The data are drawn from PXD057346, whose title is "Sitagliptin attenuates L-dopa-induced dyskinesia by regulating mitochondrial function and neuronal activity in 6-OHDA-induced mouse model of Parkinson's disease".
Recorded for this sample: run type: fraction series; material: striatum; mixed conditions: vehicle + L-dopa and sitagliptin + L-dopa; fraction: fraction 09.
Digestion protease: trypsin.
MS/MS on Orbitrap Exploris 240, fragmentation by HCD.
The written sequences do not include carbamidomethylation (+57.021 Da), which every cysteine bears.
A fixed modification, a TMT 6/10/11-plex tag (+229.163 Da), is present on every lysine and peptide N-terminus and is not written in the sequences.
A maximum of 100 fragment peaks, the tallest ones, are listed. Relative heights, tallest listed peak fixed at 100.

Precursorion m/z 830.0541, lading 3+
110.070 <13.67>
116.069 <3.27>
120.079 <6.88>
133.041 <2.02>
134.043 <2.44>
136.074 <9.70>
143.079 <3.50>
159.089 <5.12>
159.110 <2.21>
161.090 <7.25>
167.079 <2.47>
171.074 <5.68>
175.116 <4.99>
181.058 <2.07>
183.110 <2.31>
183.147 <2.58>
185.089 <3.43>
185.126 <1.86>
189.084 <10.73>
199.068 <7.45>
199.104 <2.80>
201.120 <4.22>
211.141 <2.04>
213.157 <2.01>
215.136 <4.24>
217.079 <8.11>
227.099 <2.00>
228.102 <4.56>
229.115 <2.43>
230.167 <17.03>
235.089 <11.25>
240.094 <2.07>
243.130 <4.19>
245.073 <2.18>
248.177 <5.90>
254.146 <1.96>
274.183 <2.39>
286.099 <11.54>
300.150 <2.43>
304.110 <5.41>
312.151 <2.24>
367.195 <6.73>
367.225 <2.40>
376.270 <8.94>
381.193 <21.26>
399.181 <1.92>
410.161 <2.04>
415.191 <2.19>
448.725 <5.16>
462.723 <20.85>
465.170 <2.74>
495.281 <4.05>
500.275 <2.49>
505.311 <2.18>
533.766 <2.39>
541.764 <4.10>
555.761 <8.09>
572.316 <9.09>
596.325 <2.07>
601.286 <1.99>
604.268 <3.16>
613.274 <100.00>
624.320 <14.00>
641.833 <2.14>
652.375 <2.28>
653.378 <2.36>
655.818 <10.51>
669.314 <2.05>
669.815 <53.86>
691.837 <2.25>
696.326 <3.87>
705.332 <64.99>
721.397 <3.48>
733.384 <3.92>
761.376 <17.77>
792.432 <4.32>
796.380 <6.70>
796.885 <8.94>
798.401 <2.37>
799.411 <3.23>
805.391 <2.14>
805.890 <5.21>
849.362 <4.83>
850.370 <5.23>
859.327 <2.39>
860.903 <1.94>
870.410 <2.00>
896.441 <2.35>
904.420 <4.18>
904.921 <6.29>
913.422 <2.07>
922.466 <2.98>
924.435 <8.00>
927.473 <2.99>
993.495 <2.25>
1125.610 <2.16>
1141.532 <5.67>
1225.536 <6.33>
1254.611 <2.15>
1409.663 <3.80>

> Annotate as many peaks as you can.
  134.043 y1
  235.089 y2
  367.225 b1
  495.281 b3
  624.320 b4
  761.376 b5
  381.193 b5++
  924.435 b6
  462.723 b6++
  555.761 b7++
  1225.536 b8
  613.274 b8++
  669.815 b9++
  1409.663 b10
  705.332 b10++
  805.391 b12++
  913.422 b14++
  217.079 y2-H2O
  304.110 y3-H2O
  604.268 b8-H2O++
  696.326 b10-H2O++
  796.380 b12-H2O++
  860.903 b13-H2O++
  904.420 b14-H2O++
  596.325 a4
  733.384 a5
  896.441 a6
  161.090 internal ST-CO
  171.074 internal ST-H2O
  183.110 internal LS-H2O
  185.126 internal LA
  189.084 internal ST
  201.120 internal LS
  213.157 internal VL
  215.136 internal LE-CO
  229.115 internal DL
  243.130 internal LE
  300.150 internal DLA
  415.191 internal WDL
  465.170 internal YWD
  110.070 immonium H
  136.074 immonium Y
  159.089 immonium W
  230.167 cleaved tag
  796.885 b12-H2O++ iso1
  904.921 b14-H2O++ iso1

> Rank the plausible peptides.
- HGAEHYWDLALSESVLESTD (confident, 99%)